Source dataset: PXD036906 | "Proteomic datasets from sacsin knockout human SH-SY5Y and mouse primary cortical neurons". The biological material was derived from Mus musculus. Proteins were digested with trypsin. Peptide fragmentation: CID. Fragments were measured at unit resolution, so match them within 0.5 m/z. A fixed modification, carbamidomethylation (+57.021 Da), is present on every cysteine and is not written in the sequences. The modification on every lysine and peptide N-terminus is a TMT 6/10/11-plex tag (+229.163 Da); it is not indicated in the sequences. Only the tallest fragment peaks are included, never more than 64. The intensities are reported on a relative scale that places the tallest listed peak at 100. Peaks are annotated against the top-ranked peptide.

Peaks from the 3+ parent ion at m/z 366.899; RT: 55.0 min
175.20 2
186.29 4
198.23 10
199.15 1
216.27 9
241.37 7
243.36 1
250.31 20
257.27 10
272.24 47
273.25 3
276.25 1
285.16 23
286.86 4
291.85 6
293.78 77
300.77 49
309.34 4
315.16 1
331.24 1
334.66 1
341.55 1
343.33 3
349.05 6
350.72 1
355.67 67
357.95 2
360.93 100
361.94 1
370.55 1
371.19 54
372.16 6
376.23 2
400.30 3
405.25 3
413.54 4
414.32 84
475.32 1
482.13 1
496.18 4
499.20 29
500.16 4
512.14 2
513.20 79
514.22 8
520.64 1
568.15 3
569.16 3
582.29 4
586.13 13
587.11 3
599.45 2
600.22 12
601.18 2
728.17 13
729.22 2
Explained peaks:
  175.20 y1
  272.24 y2
  371.19 y3
  499.20 y4
  250.31 y4++
  586.13 y5
  293.78 y5++
  513.20 b3
  257.27 b3++
  600.22 b4
  300.77 b4++
  728.17 b5
  582.29 b4-H2O
  355.67 b5-H2O++
  414.32 b6++ or b2
  360.93 p-H2O+++
  372.16 y3 isotope
  500.16 y4 isotope
  514.22 b3 isotope
  587.11 y5 isotope
  601.18 b4 isotope
  729.22 b5 isotope
Possible peptides:
* LAVSQVPR (near certain, 99%)
Molecular formula: C46[13C]4H88N13[15N]O13 | Monoisotopic mass: 1097.6760 Da | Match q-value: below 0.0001 | Precursor neutral mass: 1097.675 Da | Residues whose order the peaks leave open: L1-V3